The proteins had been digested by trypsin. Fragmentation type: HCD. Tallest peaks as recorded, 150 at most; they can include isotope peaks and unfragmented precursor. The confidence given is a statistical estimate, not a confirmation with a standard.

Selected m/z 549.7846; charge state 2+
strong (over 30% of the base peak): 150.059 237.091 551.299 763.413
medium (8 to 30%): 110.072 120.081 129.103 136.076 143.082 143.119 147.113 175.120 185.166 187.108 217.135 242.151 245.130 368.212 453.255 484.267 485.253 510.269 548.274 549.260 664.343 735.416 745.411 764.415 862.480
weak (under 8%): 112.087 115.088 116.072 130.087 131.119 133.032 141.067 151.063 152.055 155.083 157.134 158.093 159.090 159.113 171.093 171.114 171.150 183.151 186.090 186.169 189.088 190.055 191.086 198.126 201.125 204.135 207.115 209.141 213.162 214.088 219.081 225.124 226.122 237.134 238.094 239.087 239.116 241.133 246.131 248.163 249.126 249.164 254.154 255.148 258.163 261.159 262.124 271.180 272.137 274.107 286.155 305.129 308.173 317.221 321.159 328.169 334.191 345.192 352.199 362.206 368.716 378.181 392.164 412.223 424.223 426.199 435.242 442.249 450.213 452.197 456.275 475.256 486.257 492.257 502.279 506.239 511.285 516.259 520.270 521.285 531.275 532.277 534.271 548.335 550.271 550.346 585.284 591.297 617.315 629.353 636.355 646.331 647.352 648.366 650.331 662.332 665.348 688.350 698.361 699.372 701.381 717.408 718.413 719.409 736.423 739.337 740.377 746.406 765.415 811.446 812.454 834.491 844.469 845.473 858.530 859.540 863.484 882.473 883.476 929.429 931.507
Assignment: LTHTGPGVVSM - 99%
Modified residues: none
Molecular formula: C47H79N13O15S
Matched intensity: 30%
Cleavages seen: 7 of 10
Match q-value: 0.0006
Observed mass: 1097.555 Da
Cleavage: one end was not made by the enzyme
Residues the ladder does not order: L1-H3, P6-G7
Assignments: 110.072 -> immonium H | 150.059 -> y(1) | 151.063 -> y(1)+i | 219.081 -> y(2)-18 | 237.091 -> y(2) | 238.094 -> y(2)+i | 254.154 -> int PGV | 334.191 -> b(3)-18 | 352.199 -> b(3) | 435.242 -> b(4)-18 | 475.256 -> b(10)^2 | 510.269 -> b(5) | 646.331 -> y(7) | 664.343 -> b(7) | 665.348 -> b(7)+i | 735.416 -> a(8) | 736.423 -> a(8)+i | 763.413 -> b(8) | 764.415 -> b(8)+i | 765.415 -> b(8)+2i | 834.491 -> a(9) | 844.469 -> b(9)-18 | 845.473 -> b(9)-18+i | 862.480 -> b(9) | 863.484 -> b(9)+i | 931.507 -> b(10)-18